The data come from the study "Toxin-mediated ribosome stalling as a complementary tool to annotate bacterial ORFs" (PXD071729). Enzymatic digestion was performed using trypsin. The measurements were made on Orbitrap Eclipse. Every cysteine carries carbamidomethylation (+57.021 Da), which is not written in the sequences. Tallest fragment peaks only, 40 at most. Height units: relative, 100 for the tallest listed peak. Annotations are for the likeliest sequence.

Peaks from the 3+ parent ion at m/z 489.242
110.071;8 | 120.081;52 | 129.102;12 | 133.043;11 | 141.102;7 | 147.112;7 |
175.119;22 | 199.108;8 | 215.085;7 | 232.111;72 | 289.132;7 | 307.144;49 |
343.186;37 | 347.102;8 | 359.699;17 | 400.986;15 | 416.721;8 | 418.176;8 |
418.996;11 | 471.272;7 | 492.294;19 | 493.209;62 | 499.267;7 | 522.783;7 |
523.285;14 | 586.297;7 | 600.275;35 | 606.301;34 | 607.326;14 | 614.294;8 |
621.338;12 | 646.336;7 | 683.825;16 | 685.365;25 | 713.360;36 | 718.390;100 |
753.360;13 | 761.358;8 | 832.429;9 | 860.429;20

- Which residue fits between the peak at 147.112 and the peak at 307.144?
  Taking the difference yields 160.032, in agreement with cysteine (C) with carbamidomethylation, residue mass 160.031.

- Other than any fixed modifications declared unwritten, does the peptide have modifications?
  No reportable modification.

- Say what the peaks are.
  y1 147.112, y2 307.144, y4 493.209, y6 753.360, y11(2+) 683.825, b5 600.275, b6 713.360, b7 860.429, y1-H2O 129.102, y2-H2O 289.132, y3-H2O 418.176, a6 685.365, a7 832.429, internal-GEC 347.102, internal-DRNI 499.267, imm(F) 120.081, imm(C(cam)) 133.043

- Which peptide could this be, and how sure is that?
  VDDRNIFIGECK
Estimated confidence: very strong, 99%

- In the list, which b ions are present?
  b5, b6 and b7.